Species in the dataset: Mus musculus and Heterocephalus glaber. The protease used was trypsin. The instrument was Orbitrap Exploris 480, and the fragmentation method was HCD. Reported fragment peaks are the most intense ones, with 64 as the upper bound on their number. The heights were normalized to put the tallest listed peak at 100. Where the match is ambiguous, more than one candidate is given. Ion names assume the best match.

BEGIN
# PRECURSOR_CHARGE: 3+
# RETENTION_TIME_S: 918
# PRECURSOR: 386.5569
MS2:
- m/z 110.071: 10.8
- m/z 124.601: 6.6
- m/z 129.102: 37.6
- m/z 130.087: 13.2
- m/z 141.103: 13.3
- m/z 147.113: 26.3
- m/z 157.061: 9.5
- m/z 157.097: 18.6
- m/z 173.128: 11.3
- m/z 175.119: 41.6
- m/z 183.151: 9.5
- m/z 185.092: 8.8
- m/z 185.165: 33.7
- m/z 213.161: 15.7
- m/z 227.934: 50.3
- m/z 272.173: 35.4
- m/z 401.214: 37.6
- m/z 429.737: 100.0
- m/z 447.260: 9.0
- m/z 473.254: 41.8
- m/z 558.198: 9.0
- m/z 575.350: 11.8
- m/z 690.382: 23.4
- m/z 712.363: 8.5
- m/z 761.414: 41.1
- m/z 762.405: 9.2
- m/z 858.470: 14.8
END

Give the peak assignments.
* 147.113 = y1 +K
* 447.260 = y4 +SNV
* 575.350 = y5 +K
* 690.382 = y6 +D
* 761.414 = y7 +A
* 858.470 = y8 +P
* 429.737 = y8²⁺
* 473.254 = y9²⁺ +S
* 213.161 = b2 +VL
* 129.102 = y1-H2O
* 130.087 = y1-NH3
* 185.165 = a2
* 157.097 = SP-CO internal
* 185.092 = SP internal

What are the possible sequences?
VLSPADKSNVK (prob. 99%)

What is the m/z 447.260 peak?
m/z 447.260 is y4: the last 4 residues (SNVK), charge 1+.

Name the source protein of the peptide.
Hemoglobin subunit alpha (LOC101704581, G5BXY1, Heterocephalus glaber), residues 2 to 12.

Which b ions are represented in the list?
b2.